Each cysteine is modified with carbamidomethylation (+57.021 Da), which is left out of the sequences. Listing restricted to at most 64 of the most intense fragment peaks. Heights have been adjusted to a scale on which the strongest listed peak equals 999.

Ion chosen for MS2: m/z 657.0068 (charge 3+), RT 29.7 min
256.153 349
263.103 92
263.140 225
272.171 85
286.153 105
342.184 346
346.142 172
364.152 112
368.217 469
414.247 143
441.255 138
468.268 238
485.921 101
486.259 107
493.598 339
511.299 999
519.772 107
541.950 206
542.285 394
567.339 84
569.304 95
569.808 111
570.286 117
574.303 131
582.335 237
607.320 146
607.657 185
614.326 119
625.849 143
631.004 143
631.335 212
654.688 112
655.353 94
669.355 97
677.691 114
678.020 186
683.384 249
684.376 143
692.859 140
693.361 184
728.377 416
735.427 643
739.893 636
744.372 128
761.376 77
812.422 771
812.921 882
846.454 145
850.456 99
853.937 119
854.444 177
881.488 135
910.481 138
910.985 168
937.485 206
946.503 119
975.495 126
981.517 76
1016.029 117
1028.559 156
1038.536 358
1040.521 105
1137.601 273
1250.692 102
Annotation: 263.140 = b2 | 342.184 = b3-H2O | 368.217 = y7++ | 441.255 = int(PMLV) | 468.268 = y4 | 519.772 = y10++ | 567.339 = y5 | 569.304 = y11++ | 569.808 = y11++ 13C | 625.849 = y12++ | 735.427 = y7 | 739.893 = y14++ | 850.456 = y8 | 853.937 = y16++ | 854.444 = y16++ 13C | 937.485 = y9 | 1038.536 = y10 | 1137.601 = y11 | 1250.692 = y12
Sequences that fit:
1. VYPMPMLVTSDPAVHVGR	0.99
Modified residues: none
Precursor error: +1.2 ppm
Explained intensity: 33%
Bonds covered: 10 of 17
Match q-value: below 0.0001
From protein: Semialdehyde dehydrogenase family protein (MXAN_2560, Q1D994)
Residues: 287-304
Organism: Myxococcus xanthus

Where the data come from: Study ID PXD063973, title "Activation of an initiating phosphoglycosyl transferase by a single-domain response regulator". The sample was taken from Myxococcus xanthus DK 1622. Sample conditions: strain: DK1622 background; material: cells. Cleavage enzyme: trypsin. Instrument: Orbitrap Exploris 480, HCD.